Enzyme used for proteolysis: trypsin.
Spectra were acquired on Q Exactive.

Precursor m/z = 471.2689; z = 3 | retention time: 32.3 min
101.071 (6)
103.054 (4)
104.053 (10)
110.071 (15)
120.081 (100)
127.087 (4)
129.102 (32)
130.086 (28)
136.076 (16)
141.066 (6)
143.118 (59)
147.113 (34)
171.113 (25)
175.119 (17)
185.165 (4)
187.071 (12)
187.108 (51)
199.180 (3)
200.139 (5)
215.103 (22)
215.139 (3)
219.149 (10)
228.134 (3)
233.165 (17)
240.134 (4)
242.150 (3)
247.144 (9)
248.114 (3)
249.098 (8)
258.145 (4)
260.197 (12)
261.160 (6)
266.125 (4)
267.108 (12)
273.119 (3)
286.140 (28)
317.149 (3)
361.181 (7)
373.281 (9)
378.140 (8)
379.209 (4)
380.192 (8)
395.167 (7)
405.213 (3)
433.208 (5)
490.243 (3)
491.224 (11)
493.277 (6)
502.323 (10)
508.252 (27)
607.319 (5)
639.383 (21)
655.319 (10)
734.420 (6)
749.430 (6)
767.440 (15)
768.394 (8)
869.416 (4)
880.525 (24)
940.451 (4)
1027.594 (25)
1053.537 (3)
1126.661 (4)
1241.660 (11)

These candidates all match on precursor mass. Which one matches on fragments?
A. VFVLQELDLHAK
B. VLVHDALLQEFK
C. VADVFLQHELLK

Selected: C, VADVFLQHELLK. A count of matched b and y ions gives 2 for A, 1 for B and 11 for C.

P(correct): 0.99
What each peak is: 101.07 (imm Q), 110.07 (imm H), 120.08 (imm F), 129.10 (y1-H2O), 130.09 (y1-NH3), 143.12 (a2), 147.11 (y1), 171.11 (b2), 187.07 (internal AD), 187.11 (internal DV-CO), 215.10 (internal DV), 219.15 (internal VF-CO), 233.17 (internal FL-CO), 242.15 (internal LQ), 247.14 (internal VF), 249.10 (internal HE-H2O), 258.15 (a3), 260.20 (y2), 261.16 (internal FL), 266.13 (internal QH), 267.11 (internal HE), 286.14 (b3), 373.28 (y3), 379.21 (internal LQH), 380.19 (internal HEL), 395.17 (internal QHE), 433.21 (internal ADVF), 493.28 (internal HELL), 502.32 (y4), 508.25 (internal LQHE), 639.38 (y5), 749.43 (y6-H2O), 767.44 (y6), 880.53 (y7), 1027.59 (y8), 1126.66 (y9)